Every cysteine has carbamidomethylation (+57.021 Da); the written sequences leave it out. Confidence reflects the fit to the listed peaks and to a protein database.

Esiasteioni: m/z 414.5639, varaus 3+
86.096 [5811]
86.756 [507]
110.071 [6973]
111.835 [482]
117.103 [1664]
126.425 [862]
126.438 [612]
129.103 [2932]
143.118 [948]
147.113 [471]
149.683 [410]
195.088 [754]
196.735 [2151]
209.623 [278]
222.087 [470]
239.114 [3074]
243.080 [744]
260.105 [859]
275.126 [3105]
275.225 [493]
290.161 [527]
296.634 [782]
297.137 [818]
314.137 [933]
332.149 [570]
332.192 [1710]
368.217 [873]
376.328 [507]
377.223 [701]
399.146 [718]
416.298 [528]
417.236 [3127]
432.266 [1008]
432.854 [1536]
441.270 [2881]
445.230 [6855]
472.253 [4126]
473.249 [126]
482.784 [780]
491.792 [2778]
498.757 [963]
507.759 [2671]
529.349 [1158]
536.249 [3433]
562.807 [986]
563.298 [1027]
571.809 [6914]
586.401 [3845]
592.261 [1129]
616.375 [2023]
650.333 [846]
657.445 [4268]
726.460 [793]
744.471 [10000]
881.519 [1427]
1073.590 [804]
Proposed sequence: VCTHSAGLIRK (prob. 99%)
PTMs: only the fixed ones
Calculated monoisotopic mass: 1240.6710 Da
Mass error: -0.9 ppm
Explained intensity: 54%
Bonds covered: 8 of 10
Protein's organism: Sordaria macrospora
Observed mass: 1240.670 Da
Stretches of unproven order: G7-L8, I9-R10
Labelled peaks:
86.096 [5811] [immonium L/I]
86.756 [507] [?]
110.071 [6973] [immonium H]
111.835 [482] [?]
117.103 [1664] [?]
126.425 [862] [?]
126.438 [612] [?]
129.103 [2932] [y1-H2O+]
143.118 [948] [?]
147.113 [471] [y1+]
149.683 [410] [?]
195.088 [754] [?]
196.735 [2151] [?]
209.623 [278] [?]
222.087 [470] [?]
239.114 [3074] [int TH]
243.080 [744] [?]
260.105 [859] [b2+]
275.126 [3105] [?]
275.225 [493] [?]
290.161 [527] [?]
296.634 [782] [?]
297.137 [818] [?]
314.137 [933] [?]
332.149 [570] [?]
332.192 [1710] [?]
368.217 [873] [?]
376.328 [507] [?]
377.223 [701] [?]
399.146 [718] [int CTH]
416.298 [528] [y3+]
417.236 [3127] [?]
432.266 [1008] [y8-H2O++]
432.854 [1536] [?]
441.270 [2881] [y8++]
445.230 [6855] [?]
472.253 [4126] [?]
473.249 [126] [?]
482.784 [780] [y9-H2O++]
491.792 [2778] [y9++]
498.757 [963] [?]
507.759 [2671] [?]
529.349 [1158] [?]
536.249 [3433] [?]
562.807 [986] [y10-H2O++]
563.298 [1027] [y10-NH3++]
571.809 [6914] [y10++]
586.401 [3845] [y5+]
592.261 [1129] [?]
616.375 [2023] [?]
650.333 [846] [?]
657.445 [4268] [y6+]
726.460 [793] [y7-H2O+]
744.471 [10000] [y7+]
881.519 [1427] [y8+]
1073.590 [804] [?]
Likely also present: HHGIM[Oxidation]IGM[Oxidation]GQK/3 at m/z 414.20, with 275.126 b2+, 332.149 b3+, 332.192 y3+, 445.230 b4+, 536.249 y5+

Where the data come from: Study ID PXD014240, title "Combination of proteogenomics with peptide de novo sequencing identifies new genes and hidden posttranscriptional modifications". Material from Sordaria macrospora was analysed. Conditions of this sample: strain: R19027 (wild type); genotype: wild type; genome: PRJNA391581; material: mycelium; time: 7 days; medium: BMM liquid medium; method: trypsin digestion, pH 8. The sample was digested using trypsin.